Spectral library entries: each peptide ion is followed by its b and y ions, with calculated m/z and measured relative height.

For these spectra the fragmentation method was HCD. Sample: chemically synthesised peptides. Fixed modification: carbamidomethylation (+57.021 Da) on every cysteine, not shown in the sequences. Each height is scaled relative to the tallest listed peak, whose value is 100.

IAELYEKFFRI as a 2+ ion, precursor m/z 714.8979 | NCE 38
132.102|1 "y1"
185.128|100 "b2"
288.203|8 "y2"
314.171|87 "b3"
355.721|2 "y5^2"
420.242|1 "y6^2"
427.255|5 "b4"
435.271|17 "y3"
501.774|16 "y7^2"
558.316|10 "y8^2"
582.340|39 "y4"
622.837|6 "y9^2"
649.351|1 "b10^2"
658.356|13 "y10^2"
710.435|56 "y5"
839.477|58 "y6"
1002.541|90 "y7"
1115.625|34 "y8"
1244.667|25 "y9"
1315.704|17 "y10"

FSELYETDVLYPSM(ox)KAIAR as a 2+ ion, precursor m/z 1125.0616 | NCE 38
175.119|31 "y1"
235.108|44 "b2"
246.156|17 "y2"
359.240|11 "y3"
364.150|100 "b3"
430.277|25 "y4"
477.234|44 "b4"
558.372|25 "y5"
640.298|11 "b5"
769.340|3 "b6"
889.492|97 "y8"
985.415|8 "b8"
1052.556|47 "y9"
1165.640|33 "y10"
1264.708|11 "y11"
1379.735|8 "y12"
1480.783|8 "y13"
1609.825|6 "y14"

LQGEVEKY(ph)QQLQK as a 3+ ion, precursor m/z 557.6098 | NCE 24
147.113|2 "y1"
242.150|14 "b2"
275.171|1 "y2"
508.252|2 "y7^2"
572.774|2 "y8^2"
622.308|4 "y9^2"
686.829|2 "y10^2"
715.340|100 "y11^2"
779.369|6 "y12^2"

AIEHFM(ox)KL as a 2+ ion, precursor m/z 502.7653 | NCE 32
132.102|38 "y1"
185.128|100 "b2"
260.197|53 "y2"
346.183|28 "y5^2"
407.232|30 "y3"
410.705|22 "y6^2"
451.230|38 "b4"
467.247|14 "y7^2"
554.301|37 "y4"
598.298|47 "b5"
691.360|54 "y5"
745.334|40 "b6"
820.402|49 "y6"

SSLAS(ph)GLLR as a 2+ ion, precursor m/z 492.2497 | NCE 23
175.071|29 "b2"
175.119|18 "y1"
288.155|23 "b3"
288.203|16 "y2"
359.193|17 "b4"
401.287|5 "y3"
405.218|100 "y7^2"
448.734|19 "y8^2"
458.309|15 "y4"
625.307|49 "y5"
696.344|57 "y6"
809.428|40 "y7"

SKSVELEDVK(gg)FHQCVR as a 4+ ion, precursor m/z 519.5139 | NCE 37
175.119|25 "y1"
216.134|27 "b2"
266.142|1 "b5^2"
274.187|8 "y2"
303.166|11 "b3"
350.171|23 "y5^2"
402.235|15 "b4"
423.706|17 "y6^2"
434.218|38 "y3"
531.277|35 "b5"
544.775|60 "y7^2"
562.277|72 "y4"
594.309|28 "y8^2"
601.289|2 "b14^3"
634.312|2 "b15^3"
644.361|14 "b6"
651.822|39 "y9^2"
699.336|100 "y5"
716.344|17 "y10^2"
772.886|5 "y11^2"
773.404|6 "b7"
837.407|2 "y12^2"
846.404|92 "y6"
888.431|5 "b8"
1088.542|19 "y7"
1187.610|2 "y8"
1302.637|2 "y9"

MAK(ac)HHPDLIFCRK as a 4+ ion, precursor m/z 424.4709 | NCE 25
147.113|5 "y1"
203.085|4 "b2"
305.660|5 "y4^2"
324.158|4 "b5^2"
350.192|23 "y8^3"
362.202|3 "y5^2"
373.190|4 "b3"
395.878|8 "y9^3"
418.744|7 "y6^2"
430.198|6 "b7^2"
441.564|10 "y10^3"
463.245|9 "y3"
476.258|4 "y7^2"
486.740|14 "b8^2"
498.266|31 "y11^3"
510.249|6 "b4"
516.924|1 "b12^3"
521.945|100 "y12^3"
524.784|32 "y8^2"
543.282|4 "b9^2"
593.313|11 "y9^2"
610.313|24 "y4"
647.308|5 "b5"
661.843|10 "y10^2"
723.397|7 "y5"
836.481|4 "y6"
951.508|2 "y7"
1048.561|5 "y8"

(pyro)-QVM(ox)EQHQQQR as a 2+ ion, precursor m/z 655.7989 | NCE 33
175.119|31 "y1"
211.108|3 "b2"
303.178|27 "y2"
348.680|24 "y5^2"
358.143|69 "b3"
412.710|9 "y6^2"
431.236|55 "y3"
477.231|13 "y7^2"
487.186|18 "b4"
550.749|16 "y8^2"
559.295|94 "y4"
696.354|100 "y5"
752.303|10 "b6"
824.412|28 "y6"
880.362|8 "b7"
953.455|18 "y7"
1008.420|5 "b8"
1136.479|3 "b9"